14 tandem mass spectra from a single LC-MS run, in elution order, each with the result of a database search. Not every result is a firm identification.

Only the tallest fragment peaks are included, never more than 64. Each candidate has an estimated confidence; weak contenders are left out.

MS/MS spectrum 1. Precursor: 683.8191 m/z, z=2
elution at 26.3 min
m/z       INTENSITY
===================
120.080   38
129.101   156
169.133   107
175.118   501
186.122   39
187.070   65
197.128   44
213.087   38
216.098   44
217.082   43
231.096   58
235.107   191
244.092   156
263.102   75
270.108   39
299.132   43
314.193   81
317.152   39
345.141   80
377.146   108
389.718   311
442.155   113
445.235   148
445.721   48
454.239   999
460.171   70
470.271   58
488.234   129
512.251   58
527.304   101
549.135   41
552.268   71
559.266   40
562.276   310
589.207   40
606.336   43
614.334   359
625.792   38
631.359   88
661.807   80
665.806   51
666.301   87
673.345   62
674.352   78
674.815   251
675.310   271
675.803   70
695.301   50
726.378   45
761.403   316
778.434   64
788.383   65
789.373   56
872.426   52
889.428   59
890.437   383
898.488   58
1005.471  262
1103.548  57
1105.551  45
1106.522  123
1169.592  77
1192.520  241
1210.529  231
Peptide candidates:
#1 GGETDEFSNVRR (0.99)
Interpreted peaks:
ion	m/z
y1+	175.118
y5+	631.359
y6+	778.434
y6++	389.718
y7++	454.239
y9++	562.276
b3+	244.092
b4+	345.141
b5+	460.171
b6+	589.207
b11+	1192.520
y2-NH3+	314.193
y4-NH3+	527.304
y5-NH3+	614.334
y6-NH3+	761.403
y7-NH3+	890.437
y7-H2O++	445.235
y7-NH3++	445.721
y8-NH3+	1005.471
y9-NH3+	1106.522
b5-H2O+	442.155
a3+	216.098
precursor-H2O++	674.815
precursor-NH3++	675.310
GE internal	187.070
ET-H2O internal	213.087
TD internal	217.082
ET internal	231.096
FS internal	235.107
F immonium	120.080

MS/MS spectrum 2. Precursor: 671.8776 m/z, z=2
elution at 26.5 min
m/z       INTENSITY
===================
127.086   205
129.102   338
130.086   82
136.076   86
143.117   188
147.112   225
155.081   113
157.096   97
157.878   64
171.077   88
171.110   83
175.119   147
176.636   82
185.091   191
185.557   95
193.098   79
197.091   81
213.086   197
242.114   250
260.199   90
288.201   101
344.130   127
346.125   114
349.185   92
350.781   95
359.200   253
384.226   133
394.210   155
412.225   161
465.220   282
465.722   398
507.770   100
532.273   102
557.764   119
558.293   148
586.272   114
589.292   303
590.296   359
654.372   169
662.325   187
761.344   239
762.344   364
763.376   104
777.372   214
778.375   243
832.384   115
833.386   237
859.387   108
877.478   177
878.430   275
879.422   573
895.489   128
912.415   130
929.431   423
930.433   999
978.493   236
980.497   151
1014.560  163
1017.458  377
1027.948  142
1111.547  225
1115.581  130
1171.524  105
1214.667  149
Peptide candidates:
#1 KVTHGC(+57.02)IVSTIK (0.90)
Interpreted peaks:
ion	m/z
y1+	147.112
y2+	260.199
y8+	877.478
y9+	1014.560
y9++	507.770
y10+	1115.581
y10++	558.293
y11+	1214.667
b8+	895.489
y1-H2O+	129.102
y1-NH3+	130.086

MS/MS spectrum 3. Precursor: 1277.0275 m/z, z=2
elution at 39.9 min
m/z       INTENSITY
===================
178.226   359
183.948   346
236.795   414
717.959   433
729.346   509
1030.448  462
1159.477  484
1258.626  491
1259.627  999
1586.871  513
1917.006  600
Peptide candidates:
#1 LRTQDDGEDENNTWNGNSTQQM (0.60)
#2 another sequence or form (0.40)
Interpreted peaks:
ion	m/z
b6+	729.346
b9+	1030.448
b10+	1159.477

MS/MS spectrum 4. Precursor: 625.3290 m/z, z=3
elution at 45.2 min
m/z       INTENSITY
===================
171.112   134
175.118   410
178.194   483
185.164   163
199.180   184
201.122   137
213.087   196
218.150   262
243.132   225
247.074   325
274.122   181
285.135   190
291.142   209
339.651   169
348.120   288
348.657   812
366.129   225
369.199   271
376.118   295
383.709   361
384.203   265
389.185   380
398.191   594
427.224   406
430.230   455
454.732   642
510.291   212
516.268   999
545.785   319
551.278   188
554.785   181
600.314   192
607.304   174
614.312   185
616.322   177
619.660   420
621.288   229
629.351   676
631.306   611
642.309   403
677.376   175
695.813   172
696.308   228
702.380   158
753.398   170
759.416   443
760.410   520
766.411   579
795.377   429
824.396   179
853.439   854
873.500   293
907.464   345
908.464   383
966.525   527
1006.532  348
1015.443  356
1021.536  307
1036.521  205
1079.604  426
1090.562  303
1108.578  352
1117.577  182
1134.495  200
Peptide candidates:
#1 ERDAHSVLLSHIFHGR (0.99)
Interpreted peaks:
ion	m/z
y1+	175.118
y3+	369.199
y4+	516.268
y5+	629.351
y6+	766.411
y6++	383.709
y7+	853.439
y7++	427.224
y8+	966.525
y9+	1079.604
b6+	696.308
b6++	348.657
b7+	795.377
b7++	398.191
b8+	908.464
b8++	454.732
b9+	1021.536
b10+	1108.578
b10++	554.785
b13++	753.398
b6-H2O++	339.651
b7-H2O++	389.185
b10-H2O+	1090.562
b10-H2O++	545.785
b11-H2O++	614.312
precursor-NH3+++	619.660
LS internal	201.122
FH internal	285.135

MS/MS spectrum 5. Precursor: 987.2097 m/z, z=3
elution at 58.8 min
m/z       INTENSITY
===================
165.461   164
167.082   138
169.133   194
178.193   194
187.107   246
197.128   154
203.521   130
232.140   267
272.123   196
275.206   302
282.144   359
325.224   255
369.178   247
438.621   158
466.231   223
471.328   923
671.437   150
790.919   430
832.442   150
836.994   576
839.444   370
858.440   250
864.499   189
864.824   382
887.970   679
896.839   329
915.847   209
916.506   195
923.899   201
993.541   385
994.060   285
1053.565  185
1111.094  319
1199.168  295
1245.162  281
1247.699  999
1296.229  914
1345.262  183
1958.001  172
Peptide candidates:
#1 DVGPPPPVSKPSEPRPSPEPQISIPVKK (0.90)
Interpreted peaks:
ion	m/z
y2+	275.206
y4+	471.328
y6+	671.437
y15++	836.994
y18++	993.541
y22++	1199.168
y23++	1247.699
y24++	1296.229
y25+++	896.839
y26+++	915.847
b3+	272.123
b4+	369.178
b5+	466.231
b24++	1245.162
b11-H2O+	1053.565
a2+	187.107
PV-CO internal	169.133
PV internal	197.128
PSP internal	282.144
PVK internal	325.224

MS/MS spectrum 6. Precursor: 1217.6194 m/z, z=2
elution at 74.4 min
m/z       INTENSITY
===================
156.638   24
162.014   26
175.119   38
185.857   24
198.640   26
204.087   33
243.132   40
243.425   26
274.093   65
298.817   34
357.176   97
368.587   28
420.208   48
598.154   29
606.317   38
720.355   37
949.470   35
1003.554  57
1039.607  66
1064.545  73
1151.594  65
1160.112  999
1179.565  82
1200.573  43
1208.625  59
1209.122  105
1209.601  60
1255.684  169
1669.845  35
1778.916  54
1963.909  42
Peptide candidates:
#1 DPSEARPLTPDSEPLYHAVIAR (0.90)
Interpreted peaks:
ion	m/z
y1+	175.119
y9+	1039.607
y11+	1255.684
y18++	1003.554
y21++	1160.112
b10+	1064.545
b11+	1179.565
y21-NH3++	1151.594
b9-H2O+	949.470
precursor-H2O++	1208.625
precursor-NH3++	1209.122

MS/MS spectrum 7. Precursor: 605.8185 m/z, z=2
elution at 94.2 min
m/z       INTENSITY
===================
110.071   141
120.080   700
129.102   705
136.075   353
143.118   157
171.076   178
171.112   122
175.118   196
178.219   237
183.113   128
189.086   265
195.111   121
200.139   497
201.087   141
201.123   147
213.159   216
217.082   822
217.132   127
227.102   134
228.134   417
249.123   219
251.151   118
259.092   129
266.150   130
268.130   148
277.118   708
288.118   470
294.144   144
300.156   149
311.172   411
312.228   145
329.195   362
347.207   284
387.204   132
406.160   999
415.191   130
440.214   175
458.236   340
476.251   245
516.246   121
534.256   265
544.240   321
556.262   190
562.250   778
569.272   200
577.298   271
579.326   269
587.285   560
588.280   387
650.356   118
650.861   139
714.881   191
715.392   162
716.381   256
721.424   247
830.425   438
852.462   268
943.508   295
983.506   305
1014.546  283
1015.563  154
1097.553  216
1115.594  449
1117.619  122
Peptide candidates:
#1 INMMLANLYK (0.90)
Interpreted peaks:
ion	m/z
y6+	721.424
y7+	852.462
y8+	983.506
y9+	1097.553
b2+	228.134
y1-H2O+	129.102
a2+	200.139
Y immonium	136.075

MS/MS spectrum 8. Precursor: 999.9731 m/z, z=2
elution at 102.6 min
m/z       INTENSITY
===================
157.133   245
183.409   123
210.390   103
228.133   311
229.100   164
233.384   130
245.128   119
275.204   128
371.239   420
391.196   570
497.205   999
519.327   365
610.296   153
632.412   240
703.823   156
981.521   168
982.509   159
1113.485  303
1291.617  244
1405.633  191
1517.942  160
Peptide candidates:
#1 ALFDFNGNDEEDLPFKK (0.90)
Interpreted peaks:
ion	m/z
y2+	275.204
y4+	519.327
y5+	632.412
y11+	1291.617
y12+	1405.633
a2+	157.133

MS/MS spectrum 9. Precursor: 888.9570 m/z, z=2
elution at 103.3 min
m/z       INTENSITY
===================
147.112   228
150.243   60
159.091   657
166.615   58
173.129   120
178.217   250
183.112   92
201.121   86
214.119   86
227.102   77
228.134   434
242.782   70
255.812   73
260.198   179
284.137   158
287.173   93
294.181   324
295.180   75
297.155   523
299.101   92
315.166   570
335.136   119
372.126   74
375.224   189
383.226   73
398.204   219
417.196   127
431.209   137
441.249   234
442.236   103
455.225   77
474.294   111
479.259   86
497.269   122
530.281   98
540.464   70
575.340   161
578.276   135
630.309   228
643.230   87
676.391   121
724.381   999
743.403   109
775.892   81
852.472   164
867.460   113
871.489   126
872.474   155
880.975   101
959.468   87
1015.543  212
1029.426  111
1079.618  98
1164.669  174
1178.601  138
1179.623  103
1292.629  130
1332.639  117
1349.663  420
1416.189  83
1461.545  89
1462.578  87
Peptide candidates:
#1 LNSIGNYYKPWFFK (0.99)
Interpreted peaks:
ion	m/z
y1+	147.112
y2+	294.181
y3+	441.249
y5+	724.381
y6+	852.472
y7+	1015.543
y8+	1178.601
y10+	1349.663
b2+	228.134
b3+	315.166
y10-NH3+	1332.639
b3-H2O+	297.155
a3+	287.173
SI-CO internal	173.129
SI-H2O internal	183.112
SI internal	201.121
PW internal	284.137
GNY internal	335.136
PWF internal	431.209
YYK internal	455.225
PWFF internal	578.276
W immonium	159.091

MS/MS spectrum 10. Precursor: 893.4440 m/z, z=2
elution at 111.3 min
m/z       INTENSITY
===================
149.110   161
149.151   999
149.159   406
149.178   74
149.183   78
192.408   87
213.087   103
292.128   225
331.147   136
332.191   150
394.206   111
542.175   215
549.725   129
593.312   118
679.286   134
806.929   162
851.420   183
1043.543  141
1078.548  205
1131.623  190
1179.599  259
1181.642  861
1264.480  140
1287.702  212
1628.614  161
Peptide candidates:
#1 YAGMALTNLTFGDVANK (0.90)
Interpreted peaks:
ion	m/z
y3+	332.191
y8+	851.420
y10+	1078.548
y11+	1179.599
b3+	292.128

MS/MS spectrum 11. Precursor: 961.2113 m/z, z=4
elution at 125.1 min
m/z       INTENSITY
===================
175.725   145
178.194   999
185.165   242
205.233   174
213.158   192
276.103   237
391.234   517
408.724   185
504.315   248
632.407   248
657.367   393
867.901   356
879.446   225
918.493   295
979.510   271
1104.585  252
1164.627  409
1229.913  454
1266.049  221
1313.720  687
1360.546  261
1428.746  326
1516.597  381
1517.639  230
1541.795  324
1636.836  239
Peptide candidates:
#1 GVGSDDGEDENRGDIPASISLSEIDPLGQGNDKLPFK (0.90)
Interpreted peaks:
ion	m/z
y3+	391.234
y4+	504.315
y5+	632.407
y8+	918.493
y12+	1313.720
y12++	657.367
y13+	1428.746
y14+	1541.795
y16++	879.446
y18++	979.510
b15+	1516.597

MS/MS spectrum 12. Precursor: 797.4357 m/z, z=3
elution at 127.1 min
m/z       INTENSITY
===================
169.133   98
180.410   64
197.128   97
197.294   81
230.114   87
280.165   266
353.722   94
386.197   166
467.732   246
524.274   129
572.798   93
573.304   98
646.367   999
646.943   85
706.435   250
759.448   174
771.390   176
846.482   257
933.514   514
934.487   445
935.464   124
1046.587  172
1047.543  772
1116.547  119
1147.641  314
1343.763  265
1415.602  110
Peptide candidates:
#1 HHGPQTLYLPVTLSSIPVFQR (0.99)
Interpreted peaks:
ion	m/z
y5+	646.367
y6+	759.448
y7+	846.482
y8+	933.514
y9+	1046.587
y10+	1147.641
y12+	1343.763
b7+	771.390
b7++	386.197
b8++	467.732
b9+	1047.543
b9++	524.274
b10++	572.798
PV-CO internal	169.133
PV internal	197.128
QT internal	230.114
b10++ 13C	573.304

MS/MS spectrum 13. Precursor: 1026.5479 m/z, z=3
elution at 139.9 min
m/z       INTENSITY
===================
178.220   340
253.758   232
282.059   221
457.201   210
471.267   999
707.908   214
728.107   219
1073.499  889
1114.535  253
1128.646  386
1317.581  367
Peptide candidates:
#1 KLSTAIALIGC(+57.02)PPLVLLDEPTTGMDPQAR (0.60)
#2 another sequence or form (0.40)
Interpreted peaks:
ion	m/z
y4+	471.267
y10+	1073.499
y12+	1317.581
b11+	1128.646

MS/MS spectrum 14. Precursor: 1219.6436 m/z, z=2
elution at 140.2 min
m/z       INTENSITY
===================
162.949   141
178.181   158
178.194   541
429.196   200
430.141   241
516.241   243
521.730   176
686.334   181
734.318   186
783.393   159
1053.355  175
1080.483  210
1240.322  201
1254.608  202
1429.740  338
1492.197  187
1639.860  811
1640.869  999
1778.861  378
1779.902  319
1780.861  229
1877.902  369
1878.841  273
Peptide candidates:
#1 EEAVLGSIPLPSYVISPVAPEDR (0.90)
Interpreted peaks:
ion	m/z
y4+	516.241
y7+	783.393
y13+	1429.740
y15+	1639.860
b4+	429.196
b7+	686.334
y15+ 13C	1640.869

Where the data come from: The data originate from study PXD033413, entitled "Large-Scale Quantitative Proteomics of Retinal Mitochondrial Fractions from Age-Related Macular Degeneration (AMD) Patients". Sample source (organism): Homo sapiens. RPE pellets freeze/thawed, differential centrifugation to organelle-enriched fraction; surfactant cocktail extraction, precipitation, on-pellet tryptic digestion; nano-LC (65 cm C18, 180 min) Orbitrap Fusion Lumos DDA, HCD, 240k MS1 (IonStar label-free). Sample conditions: material: retinal pigment epithelium, organelle-enriched fraction; clinical group: early AMD (Minnesota Grading System stage 2). The proteins underwent trypsin digestion. Data acquired on Orbitrap Fusion Lumos.